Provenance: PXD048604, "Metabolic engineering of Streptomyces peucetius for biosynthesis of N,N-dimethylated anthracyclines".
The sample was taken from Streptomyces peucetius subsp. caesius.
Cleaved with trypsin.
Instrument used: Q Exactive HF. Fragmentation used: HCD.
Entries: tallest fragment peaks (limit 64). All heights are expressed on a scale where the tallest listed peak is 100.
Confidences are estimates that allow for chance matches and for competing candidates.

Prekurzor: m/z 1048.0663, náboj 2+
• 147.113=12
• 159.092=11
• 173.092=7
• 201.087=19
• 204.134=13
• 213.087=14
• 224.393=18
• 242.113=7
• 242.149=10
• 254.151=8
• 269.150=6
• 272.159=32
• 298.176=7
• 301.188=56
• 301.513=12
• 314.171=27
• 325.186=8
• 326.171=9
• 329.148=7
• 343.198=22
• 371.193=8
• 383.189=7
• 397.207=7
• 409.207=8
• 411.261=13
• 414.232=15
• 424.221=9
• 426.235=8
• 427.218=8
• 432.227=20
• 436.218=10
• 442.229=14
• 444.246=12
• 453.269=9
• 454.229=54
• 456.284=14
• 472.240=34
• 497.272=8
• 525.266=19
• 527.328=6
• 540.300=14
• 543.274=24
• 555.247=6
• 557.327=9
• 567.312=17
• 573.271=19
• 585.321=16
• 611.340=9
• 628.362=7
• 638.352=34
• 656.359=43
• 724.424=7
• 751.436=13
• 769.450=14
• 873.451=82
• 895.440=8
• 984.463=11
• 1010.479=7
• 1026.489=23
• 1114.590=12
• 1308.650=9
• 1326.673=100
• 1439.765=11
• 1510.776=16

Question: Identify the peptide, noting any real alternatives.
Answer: TGLAEIALPDLQPGSSIMPGK (very strong, 99%)

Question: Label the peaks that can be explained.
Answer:
* 147.113 = y1
* 173.092 = int(AE-CO)
* 201.087 = int(AE)
* 204.134 = y2
* 213.087 = int(PD)
* 242.113 = int(PGS)
* 242.149 = int(LQ)
* 254.151 = b3-H2O
* 272.159 = b3
* 301.188 = y3
* 314.171 = int(LAE)
* 325.186 = b4-H2O
* 326.171 = int(LPD)
* 329.148 = int(PGSS)
* 343.198 = b4
* 371.193 = int(GLAE)
* 397.207 = int(ALPD)
* 432.227 = y4
* 442.229 = int(PGSSI)
* 444.246 = a5
* 454.229 = b5-H2O
* 472.240 = b5
* 557.327 = a6
* 567.312 = b6-H2O
* 573.271 = int(PGSSIM)
* 585.321 = b6
* 628.362 = a7
* 638.352 = b7-H2O
* 656.359 = b7
* 751.436 = b8-H2O
* 769.450 = b8
* 873.451 = y9
* 1114.590 = y11
* 1308.650 = y13-H2O
* 1326.673 = y13
* 1439.765 = y14

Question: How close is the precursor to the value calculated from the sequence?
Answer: The calculated value is m/z 1048.0588, and the resulting error is +7.1 ppm.